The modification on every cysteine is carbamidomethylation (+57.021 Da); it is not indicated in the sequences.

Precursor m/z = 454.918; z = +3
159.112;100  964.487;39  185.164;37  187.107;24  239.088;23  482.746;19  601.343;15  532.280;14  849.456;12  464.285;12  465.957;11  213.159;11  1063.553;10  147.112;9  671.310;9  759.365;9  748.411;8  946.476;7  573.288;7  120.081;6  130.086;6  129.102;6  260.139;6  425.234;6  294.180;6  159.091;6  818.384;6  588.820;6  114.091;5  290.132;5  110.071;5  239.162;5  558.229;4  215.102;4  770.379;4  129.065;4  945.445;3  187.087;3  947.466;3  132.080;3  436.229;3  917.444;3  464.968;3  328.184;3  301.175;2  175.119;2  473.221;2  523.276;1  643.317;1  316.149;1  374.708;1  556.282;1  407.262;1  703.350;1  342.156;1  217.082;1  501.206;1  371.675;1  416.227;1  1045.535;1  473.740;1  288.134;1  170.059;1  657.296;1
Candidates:
1. SVIVDTFHGLFK: 99%
Monoisotopic mass: 1361.7343 Da
Matched intensity: 74%
Bond coverage: 10 of 11
Peak assignments:
159.112;100[a2]  964.487;39[y8]  185.164;37[VI-CO internal]  187.107;24[b2]  239.088;23[?]  482.746;19[y8²⁺]  601.343;15[y5]  532.280;14[y9²⁺]  849.456;12[y7]  464.285;12[y4]  465.957;11[?]  213.159;11[VI internal]  1063.553;10[y9]  147.112;9[y1]  671.310;9[?]  759.365;9[?]  748.411;8[y6]  946.476;7[y8-H2O]  573.288;7[?]  120.081;6[immonium F]  130.086;6[y1-NH3]  129.102;6[y1-H2O]  260.139;6[?]  425.234;6[y7²⁺]  294.180;6[y2]  159.091;6[?]  818.384;6[?]  588.820;6[y10²⁺]  114.091;5[?]  290.132;5[?]  110.071;5[immonium H]  239.162;5[?]  558.229;4[?]  215.102;4[VD internal]  770.379;4[?]  129.065;4[?]  945.445;3[?]  187.087;3[?]  947.466;3[y8-NH3]  132.080;3[?]  436.229;3[?]  917.444;3[?]  464.968;3[?]  328.184;3[IVD internal]  301.175;2[y5²⁺]  175.119;2[?]  473.221;2[?]  523.276;1[y9-H2O²⁺]  643.317;1[?]  316.149;1[VDT internal]  374.708;1[y6²⁺]  556.282;1[?]  407.262;1[y3]  703.350;1[?]  342.156;1[FHG internal]  217.082;1[DT internal]  501.206;1[DTFH internal]  371.675;1[?]  416.227;1[y7-H2O²⁺]  1045.535;1[y9-H2O]  473.740;1[y8-H2O²⁺]  288.134;1[?]  170.059;1[?]  657.296;1[?]

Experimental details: Species of origin: Homo sapiens. These are HCD spectra.